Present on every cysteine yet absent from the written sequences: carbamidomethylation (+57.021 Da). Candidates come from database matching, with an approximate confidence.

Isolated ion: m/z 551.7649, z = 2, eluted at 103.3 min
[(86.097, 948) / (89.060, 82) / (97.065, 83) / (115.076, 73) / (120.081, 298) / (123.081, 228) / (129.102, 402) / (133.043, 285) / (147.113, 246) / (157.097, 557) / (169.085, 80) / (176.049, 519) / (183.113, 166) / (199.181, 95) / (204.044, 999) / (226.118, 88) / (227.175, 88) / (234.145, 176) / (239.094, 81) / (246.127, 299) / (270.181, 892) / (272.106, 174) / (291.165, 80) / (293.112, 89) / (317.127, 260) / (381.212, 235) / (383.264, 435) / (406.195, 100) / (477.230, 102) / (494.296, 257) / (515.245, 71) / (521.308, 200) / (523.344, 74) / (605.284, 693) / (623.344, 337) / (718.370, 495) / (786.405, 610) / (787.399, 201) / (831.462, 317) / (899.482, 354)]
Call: [+43.0058]-CIYEIFSK
Certainty: almost certain
Lower-ranked matches: nothing close
Chemical formula: C50H75N11O15S
Calculated mass: 1101.5165 Da
Intensity explained: 52%
Organism: Homo sapiens
Measured neutral mass: 1101.515 Da
Stretches of unproven order: none
Annotated peaks:
[(86.097, 948) = immonium L/I / (89.060, 82) = ? / (97.065, 83) = ? / (115.076, 73) = ? / (120.081, 298) = immonium F / (123.081, 228) = ? / (129.102, 402) = y1-H2O / (133.043, 285) = immonium C(cam) / (147.113, 246) = y1 / (157.097, 557) = ? / (169.085, 80) = ? / (176.049, 519) = a1 / (183.113, 166) = ? / (199.181, 95) = ? / (204.044, 999) = b1 / (226.118, 88) = ? / (227.175, 88) = ? / (234.145, 176) = y2 / (239.094, 81) = ? / (246.127, 299) = ? / (270.181, 892) = ? / (272.106, 174) = ? / (291.165, 80) = ? / (293.112, 89) = int(YE) / (317.127, 260) = b2 / (381.212, 235) = y3 / (383.264, 435) = ? / (406.195, 100) = int(IYE) / (477.230, 102) = ? / (494.296, 257) = y4 / (515.245, 71) = ? / (521.308, 200) = ? / (523.344, 74) = ? / (605.284, 693) = ? / (623.344, 337) = y5 / (718.370, 495) = ? / (786.405, 610) = y6 / (787.399, 201) = ? / (831.462, 317) = ? / (899.482, 354) = y7]

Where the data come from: The biological source of the sample is Homo sapiens. Recorded for this sample: strain: U2OS; treatment: hydroxyurea; time: 2 h; extract: His10-SUMO-2 conjugate purification (denaturing). Protease: trypsin. The peptide ions were fragmented by HCD.